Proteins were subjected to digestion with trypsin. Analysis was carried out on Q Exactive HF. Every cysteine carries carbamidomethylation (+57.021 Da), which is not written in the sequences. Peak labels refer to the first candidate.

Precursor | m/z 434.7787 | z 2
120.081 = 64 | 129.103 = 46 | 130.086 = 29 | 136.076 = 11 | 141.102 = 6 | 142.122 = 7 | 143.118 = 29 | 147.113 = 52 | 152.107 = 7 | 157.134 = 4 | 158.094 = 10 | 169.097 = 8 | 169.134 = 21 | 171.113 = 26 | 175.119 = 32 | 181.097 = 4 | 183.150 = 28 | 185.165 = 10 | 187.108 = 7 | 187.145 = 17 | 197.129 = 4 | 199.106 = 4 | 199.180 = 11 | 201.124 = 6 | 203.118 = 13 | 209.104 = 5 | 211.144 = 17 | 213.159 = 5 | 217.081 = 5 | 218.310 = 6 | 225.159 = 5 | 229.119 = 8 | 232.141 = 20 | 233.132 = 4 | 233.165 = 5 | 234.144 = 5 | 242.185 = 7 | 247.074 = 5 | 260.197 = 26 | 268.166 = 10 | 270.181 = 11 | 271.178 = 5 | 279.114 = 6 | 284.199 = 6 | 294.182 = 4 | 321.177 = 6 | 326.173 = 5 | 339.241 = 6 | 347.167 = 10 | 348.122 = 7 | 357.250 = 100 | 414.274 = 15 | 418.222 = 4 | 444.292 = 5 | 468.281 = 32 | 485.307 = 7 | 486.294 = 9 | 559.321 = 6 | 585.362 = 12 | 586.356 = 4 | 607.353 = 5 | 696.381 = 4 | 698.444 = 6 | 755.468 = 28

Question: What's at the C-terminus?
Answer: Lysine (K)

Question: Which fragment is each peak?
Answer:
m/z 147.113: y1 +K
m/z 260.197: y2 +L
m/z 357.250: y3 +P
m/z 486.294: y4 +E
m/z 585.362: y5 +V
m/z 698.444: y6 +L
m/z 755.468: y7 +G
m/z 171.113: b2 +LG
m/z 284.199: b3 +L
m/z 129.103: y1-H2O
m/z 130.086: y1-NH3
m/z 242.185: y2-H2O
m/z 339.241: y3-H2O
m/z 468.281: y4-H2O
m/z 143.118: a2
m/z 270.181: GLV internal
m/z 326.173: VEP internal

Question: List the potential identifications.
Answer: {"LGLVEPLK": 0.99}

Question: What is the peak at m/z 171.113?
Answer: m/z 171.113 is labelled b2, which refers to the first 2 residues (LG), charge 1+.

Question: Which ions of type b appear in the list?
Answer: b2 and b3.

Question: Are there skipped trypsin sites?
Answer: It has none.